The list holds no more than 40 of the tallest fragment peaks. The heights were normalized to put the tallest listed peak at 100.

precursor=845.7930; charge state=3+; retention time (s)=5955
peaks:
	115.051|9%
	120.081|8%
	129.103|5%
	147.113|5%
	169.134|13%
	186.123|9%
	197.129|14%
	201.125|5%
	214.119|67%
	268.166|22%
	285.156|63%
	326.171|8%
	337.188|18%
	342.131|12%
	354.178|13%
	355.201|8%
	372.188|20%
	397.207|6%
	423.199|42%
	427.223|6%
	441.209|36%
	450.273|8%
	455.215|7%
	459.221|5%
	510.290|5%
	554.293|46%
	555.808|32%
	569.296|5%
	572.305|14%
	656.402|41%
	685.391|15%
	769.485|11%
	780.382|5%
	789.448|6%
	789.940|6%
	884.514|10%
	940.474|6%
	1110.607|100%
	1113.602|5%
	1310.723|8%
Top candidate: (+43.01)-AVASSLLDSAPVASLPEDIPLDALK
Assignment confidence: probable
PTMs: carbamylation on the N-terminus
Formula: C112H187N27O39
Calculated monoisotopic mass: 2534.3479 Da
Explained intensity: 87%
Bonds covered: 14 of 24
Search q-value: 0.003
Protein match: Serine decarboxylase (AXG93_1420s1010, A0A176VWP5)
Residues: 24-48
Protein's organism: Marchantia polymorpha
Measured neutral mass: 2534.357 Da
Residues the ladder does not order: D8-A10, P11-A13, S14-L15, P16-E17, P20-L24
What each peak is: 1110.607: y10, 214.119: b2, 285.156: b3, 554.293: b6-H2O, 656.402: y6, 441.209: b5-H2O, 555.808: y10^2, 268.166: internal APV, 372.188: b4, 685.391: b7, 197.129: internal PV, 572.305: b6, 169.134: internal PV-CO, 354.178: b4-H2O, 342.131: internal PED, 769.485: y7, 884.514: y8, 115.051: b1, 186.123: a2, 326.171: internal DIP, 1310.723: y12, 355.201: internal SAPV, 455.215: internal LPED, 397.207: internal PLDA, 940.474: b10-H2O, 427.223: internal SLPE, 789.448: y15^2, 147.113: y1, 129.103: y1-H2O, 459.221: b5, 201.125: internal SL, 510.290: internal PLDAL

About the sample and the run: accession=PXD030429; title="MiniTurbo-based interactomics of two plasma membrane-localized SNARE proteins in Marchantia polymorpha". The specimen is from Marchantia polymorpha. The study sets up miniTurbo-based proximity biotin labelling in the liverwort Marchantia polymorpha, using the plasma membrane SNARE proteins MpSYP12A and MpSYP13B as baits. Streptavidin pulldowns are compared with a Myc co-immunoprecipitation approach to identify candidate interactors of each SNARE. Proteins were subjected to digestion with trypsin. Setup: Q Exactive, HCD.